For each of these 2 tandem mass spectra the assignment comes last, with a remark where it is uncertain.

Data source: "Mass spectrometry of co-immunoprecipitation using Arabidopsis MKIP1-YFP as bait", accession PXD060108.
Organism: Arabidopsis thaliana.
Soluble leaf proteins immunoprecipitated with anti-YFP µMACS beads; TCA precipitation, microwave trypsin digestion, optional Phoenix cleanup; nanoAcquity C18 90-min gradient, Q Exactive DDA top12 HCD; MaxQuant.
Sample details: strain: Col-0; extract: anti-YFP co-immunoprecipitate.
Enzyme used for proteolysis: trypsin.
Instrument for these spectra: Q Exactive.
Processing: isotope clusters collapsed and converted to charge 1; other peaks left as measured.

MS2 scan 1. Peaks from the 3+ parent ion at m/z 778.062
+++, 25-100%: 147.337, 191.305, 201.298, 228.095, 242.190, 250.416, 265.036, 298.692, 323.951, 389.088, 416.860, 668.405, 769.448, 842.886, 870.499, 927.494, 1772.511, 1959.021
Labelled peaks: y6 = 668.405, y7 = 769.448, y8 = 870.499
Proposed sequence: QTM[+15.9949]LTTDDLVDNVTTPSVPIR
Certainty: 0.60

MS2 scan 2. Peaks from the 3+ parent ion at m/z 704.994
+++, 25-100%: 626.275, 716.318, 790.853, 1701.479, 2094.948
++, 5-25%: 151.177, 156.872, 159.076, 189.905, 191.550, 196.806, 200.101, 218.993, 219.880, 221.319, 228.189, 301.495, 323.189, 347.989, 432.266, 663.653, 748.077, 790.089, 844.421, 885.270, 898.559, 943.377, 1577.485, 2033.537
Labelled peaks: no ion series assigned
Proposed sequence: unassigned